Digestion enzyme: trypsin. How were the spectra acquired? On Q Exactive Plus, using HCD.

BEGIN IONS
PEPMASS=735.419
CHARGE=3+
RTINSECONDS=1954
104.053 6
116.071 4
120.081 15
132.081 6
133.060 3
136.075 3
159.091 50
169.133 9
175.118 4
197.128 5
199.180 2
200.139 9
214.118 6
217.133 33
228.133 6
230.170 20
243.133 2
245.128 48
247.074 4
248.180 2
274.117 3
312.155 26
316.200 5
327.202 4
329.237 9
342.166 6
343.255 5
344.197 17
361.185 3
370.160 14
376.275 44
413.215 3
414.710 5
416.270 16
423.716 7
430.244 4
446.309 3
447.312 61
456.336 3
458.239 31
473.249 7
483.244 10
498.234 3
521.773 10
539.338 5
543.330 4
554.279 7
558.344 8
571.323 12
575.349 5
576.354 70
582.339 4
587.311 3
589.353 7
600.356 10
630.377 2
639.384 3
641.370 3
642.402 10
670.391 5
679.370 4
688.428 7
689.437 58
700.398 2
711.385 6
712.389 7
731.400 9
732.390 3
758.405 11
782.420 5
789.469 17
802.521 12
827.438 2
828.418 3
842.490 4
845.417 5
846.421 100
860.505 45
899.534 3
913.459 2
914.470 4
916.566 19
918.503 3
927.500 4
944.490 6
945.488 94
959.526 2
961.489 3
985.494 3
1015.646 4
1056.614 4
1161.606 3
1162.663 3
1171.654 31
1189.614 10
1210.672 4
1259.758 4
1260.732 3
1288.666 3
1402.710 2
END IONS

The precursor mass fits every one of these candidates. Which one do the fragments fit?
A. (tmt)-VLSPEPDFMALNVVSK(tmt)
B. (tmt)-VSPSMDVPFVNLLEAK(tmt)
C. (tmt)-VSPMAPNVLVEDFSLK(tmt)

B, which is (tmt)-VSPSMDVPFVNLLEAK(tmt).

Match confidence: confident
Marked peaks: imm M at 104.05 | imm F at 120.08 | int VP-CO at 169.13 | int VP at 197.13 | int NL-CO at 200.14 | int VN at 214.12 | int PF-CO at 217.13 | int NL at 228.13 | cleaved tag at 230.17 | int LE at 243.13 | int PF at 245.13 | int MD at 247.07 | int DVP at 312.16 | int VNL at 327.20 | b1 at 329.24 | int VPF at 344.20 | int FVN at 361.19 | y1 at 376.28 | b2 at 416.27 | y2 at 447.31 | int PFVN at 458.24 | y3-H2O at 558.34 | int PFVNL at 571.32 | y3 at 576.35 | b4-H2O at 582.34 | b4 at 600.36 | y9²⁺ at 630.38 | y4 at 689.44 | b5 at 731.40 | y5 at 802.52 | b6-H2O at 828.42 | b6 at 846.42 | y6-NH3 at 899.53 | y6 at 916.57 | b7 at 945.49 | b9 at 1189.61 | y9 at 1259.76 | b10 at 1288.67 | b11 at 1402.71